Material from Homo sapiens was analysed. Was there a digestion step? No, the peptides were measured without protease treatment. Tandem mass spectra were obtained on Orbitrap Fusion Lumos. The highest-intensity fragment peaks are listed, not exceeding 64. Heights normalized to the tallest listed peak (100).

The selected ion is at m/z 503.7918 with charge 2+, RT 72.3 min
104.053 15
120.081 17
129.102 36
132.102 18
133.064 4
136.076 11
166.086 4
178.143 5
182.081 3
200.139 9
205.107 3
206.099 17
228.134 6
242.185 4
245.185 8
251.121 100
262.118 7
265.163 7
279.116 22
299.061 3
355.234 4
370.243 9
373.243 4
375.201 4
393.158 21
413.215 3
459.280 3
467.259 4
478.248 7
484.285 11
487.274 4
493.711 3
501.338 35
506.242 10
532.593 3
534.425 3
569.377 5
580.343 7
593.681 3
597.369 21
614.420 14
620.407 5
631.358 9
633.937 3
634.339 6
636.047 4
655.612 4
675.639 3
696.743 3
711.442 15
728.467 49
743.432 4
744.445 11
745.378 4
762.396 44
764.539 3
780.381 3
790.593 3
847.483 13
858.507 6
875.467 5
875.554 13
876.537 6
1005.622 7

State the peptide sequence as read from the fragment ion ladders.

Precursor m/z 503.7918 at 2+ works out to 1005.569 Da neutral mass.

With water plus a proton (19.018) as the starting point, the y ladder from the C-terminus reads:
y1 132.102: +113.084 = L/I
y2 245.185: +113.083 = L/I
y3 373.243: +128.058 = Q
y4 501.338: +128.095 = K
y5 614.420: +113.082 = L/I
y6 728.467: +114.047 = N
Subtract the last y ion from the whole peptide (MH+): 278.11 = a gap that fits D + Y, or F + M (order open)

Starting from a proton (1.007), the b series reads from the N-terminus:
b2 279.116: +278.109 = a gap that fits D + Y, or F + M (order open)
b3 393.158: +114.042 = N
b4 506.242: +113.084 = L/I
b5 634.339: +128.097 = K
b6 762.396: +128.057 = Q
Last b ion to MH+ minus water: 226.17 = a mass that would fit L/I + L/I

These singly charged ions give only part of the sequence: [278.109 Da]NLKQLL. Any L could be I.

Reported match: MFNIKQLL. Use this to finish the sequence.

The gap of 278.109 is MF, calculated 278.109.
The peptide's calculated mass is 1005.568 Da.

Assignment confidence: 99%
Peak labels:
y1: 132.102
y2: 245.185
y3: 373.243
y4: 501.338
y5: 614.420
y6: 728.467
b2: 279.116
b3: 393.158
b4: 506.242
b5: 634.339
b6: 762.396
y3-H2O: 355.234
y6-NH3: 711.442
y7-NH3: 858.507
a2: 251.121
a4: 478.248
NI-CO internal: 200.139
NI internal: 228.134
IK internal: 242.185
FN internal: 262.118
IKQ internal: 370.243
FNI internal: 375.201
NIKQ internal: 484.285
immonium M: 104.053
immonium F: 120.081